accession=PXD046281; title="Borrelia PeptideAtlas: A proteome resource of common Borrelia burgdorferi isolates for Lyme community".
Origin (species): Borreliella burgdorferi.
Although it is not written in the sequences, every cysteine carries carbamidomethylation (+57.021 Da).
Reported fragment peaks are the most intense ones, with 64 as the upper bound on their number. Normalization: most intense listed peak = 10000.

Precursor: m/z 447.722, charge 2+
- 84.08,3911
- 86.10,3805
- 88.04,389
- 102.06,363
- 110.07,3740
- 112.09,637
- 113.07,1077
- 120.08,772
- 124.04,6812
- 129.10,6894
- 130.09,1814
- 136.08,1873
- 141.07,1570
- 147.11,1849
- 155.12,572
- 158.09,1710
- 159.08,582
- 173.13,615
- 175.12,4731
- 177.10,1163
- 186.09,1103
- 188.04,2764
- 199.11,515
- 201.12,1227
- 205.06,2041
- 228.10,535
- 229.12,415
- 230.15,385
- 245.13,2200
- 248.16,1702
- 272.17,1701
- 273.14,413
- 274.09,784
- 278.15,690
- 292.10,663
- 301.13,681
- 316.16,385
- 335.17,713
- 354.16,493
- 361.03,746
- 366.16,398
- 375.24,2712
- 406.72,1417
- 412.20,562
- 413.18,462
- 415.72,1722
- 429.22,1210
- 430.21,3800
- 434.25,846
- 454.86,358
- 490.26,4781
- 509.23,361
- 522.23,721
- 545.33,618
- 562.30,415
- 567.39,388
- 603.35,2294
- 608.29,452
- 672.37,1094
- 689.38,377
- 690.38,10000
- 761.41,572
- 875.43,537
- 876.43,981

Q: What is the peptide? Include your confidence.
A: GM[Oxidation]SIDSIR
Assignment confidence: very high
Not ruled out: none in contention

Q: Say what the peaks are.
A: y6+ at 690.38, y4+ at 490.26, y1+ at 175.12, immonium L/I at 86.10, y3+ at 375.24, y5+ at 603.35, b2+ at 205.06, parent-CH4SO++ at 415.72, y1-NH3+ at 158.09, b2-CH4SO+ at 141.07, y6-H2O+ at 672.37, b3-H2O+ at 274.09, b3+ at 292.10, immonium R-NH3 at 112.09, b3-CH4SO+ at 228.10, immonium D at 88.04

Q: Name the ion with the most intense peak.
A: Assignment for m/z 690.38: y6+, i.e. the last 6 residues (SIDSIR), charge 1+.

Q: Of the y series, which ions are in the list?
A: y1, y3, y4, y5 and y6.

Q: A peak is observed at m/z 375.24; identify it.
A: mz=375.24; ion=y3+; description=the last 3 residues (SIR), charge 1+

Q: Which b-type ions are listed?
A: b2 and b3.